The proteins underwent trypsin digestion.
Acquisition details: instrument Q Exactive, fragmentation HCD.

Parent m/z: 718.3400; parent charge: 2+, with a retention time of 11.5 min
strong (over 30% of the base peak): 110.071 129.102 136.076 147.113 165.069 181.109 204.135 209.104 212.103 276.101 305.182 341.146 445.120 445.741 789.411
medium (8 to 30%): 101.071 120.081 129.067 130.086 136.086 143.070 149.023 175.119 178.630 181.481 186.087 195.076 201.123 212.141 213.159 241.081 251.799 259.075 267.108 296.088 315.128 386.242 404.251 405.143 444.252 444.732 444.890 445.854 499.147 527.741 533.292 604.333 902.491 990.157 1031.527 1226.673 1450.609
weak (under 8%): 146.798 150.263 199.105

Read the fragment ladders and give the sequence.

The 2+ precursor at m/z 718.3400 corresponds to a neutral mass of 1434.665 Da.

In the y series, reading runs from the C-terminus and begins at water plus a proton (19.018):
y1 147.113: +128.095 = K
y2 204.135: +57.022 = G
y3 305.182: +101.047 = T
y4 404.251: +99.069 = V
y5 533.292: +129.041 = E
y6 604.333: +71.041 = A
y8 789.411: +185.078 = a gap (could be A + N, or G + Q, in either order)
y9 902.491: +113.080 = L/I
y10 1031.527: +129.036 = E
Intact peptide (MH+) less the final y ion: 404.15 = a gap that this step does not resolve

b ladder (N-terminus first), start = proton (1.007):
b2 276.101: +275.094 = a gap (could be M(+15.99) + Q, in either order)
b3 405.143: +129.042 = E

That gives [275.094]EEL[185.078]AEVTGK; these steps do not settle the rest. Leu and Ile weigh the same, so both are written L.

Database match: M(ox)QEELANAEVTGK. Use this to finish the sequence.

The gap of 275.094 is M(ox)Q, calculated 275.094.
The gap of 185.078 is AN, calculated 185.080.
Whole peptide: calculated 1434.666 Da, measured 1434.665.

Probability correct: 0.99
Matched peaks: {"immonium Q": 101.07, "y1-H2O": 129.10, "y1-NH3": 130.09, "y1": 147.11, "y2": 204.14, "b2-CH4SO": 212.10, "b2-NH3": 259.08, "b2": 276.10, "y3": 305.18, "int. NAE": 315.13, "b3-CH4SO": 341.15, "y4-H2O": 386.24, "y4": 404.25, "b3": 405.14, "y5": 533.29, "y6": 604.33, "y8": 789.41, "y9": 902.49, "y10": 1031.53}